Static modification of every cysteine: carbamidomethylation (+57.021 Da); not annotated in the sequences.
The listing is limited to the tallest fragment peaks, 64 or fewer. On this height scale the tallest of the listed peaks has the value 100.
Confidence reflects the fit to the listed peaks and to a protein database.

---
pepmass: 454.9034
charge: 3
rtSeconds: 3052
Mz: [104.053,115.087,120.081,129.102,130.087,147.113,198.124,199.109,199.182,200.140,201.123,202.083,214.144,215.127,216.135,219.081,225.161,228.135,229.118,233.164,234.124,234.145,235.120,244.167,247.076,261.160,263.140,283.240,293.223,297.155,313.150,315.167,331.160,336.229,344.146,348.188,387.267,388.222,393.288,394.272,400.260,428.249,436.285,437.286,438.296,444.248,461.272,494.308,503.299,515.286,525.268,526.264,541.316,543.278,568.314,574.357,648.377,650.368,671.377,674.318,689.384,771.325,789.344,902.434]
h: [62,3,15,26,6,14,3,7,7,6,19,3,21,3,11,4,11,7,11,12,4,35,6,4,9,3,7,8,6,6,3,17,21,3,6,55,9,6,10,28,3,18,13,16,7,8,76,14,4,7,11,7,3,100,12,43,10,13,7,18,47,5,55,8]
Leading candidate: KADLDMDLLNSK (confidence 0.99)
Modified residues: none
Elemental formula: C57H99N15O21S
Error: +1.7 ppm
Explained intensity: 72%
Protein match: Chromodomain-helicase-DNA-binding protein 8 (CHD8, Q9HCK8)
Taxon: Homo sapiens
Order taken from the database: K1-A2
Ion assignments: 543.278 [b(5)]; 461.272 [y(4)]; 104.053 [Imm-M]; 348.188 [y(3)]; 789.344 [b(7)]; 689.384 [y(6)]; 574.357 [y(5)]; 234.145 [y(2)]; 129.102 [y(1)-H2O]; 331.160 [y(3)-NH3]; 201.123 [internal DL-CO]; 428.249 [b(4)]; 674.318 [b(6)]; 315.167 [b(3)]; 147.113 [y(1)]; 525.268 [b(5)-H2O]; 216.135 [y(2)-H2O]; 229.118 [internal DL]; 247.076 [internal DM]; 902.434 [b(8)]; 444.248 [y(4)-NH3]; 671.377 [y(6)-H2O]; 263.140 [b(5)-H2O^2]; 515.286 [a(5)]; 228.135 [internal LN]; 200.140 [b(2)]; 297.155 [b(3)-H2O]; 130.087 [y(1)-NH3]; 344.146 [internal DLD]; 219.081 [internal DM-CO]; 202.083 [internal NS]

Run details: Sample origin: Homo sapiens. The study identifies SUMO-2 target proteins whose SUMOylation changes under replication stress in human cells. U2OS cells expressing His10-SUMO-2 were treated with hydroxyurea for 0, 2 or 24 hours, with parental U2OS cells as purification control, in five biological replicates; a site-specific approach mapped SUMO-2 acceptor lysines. The sample: strain: U2OS; extract: His10-SUMO-2 conjugate purification (denaturing). Enzyme used for proteolysis: trypsin. Method used for fragmentation: HCD.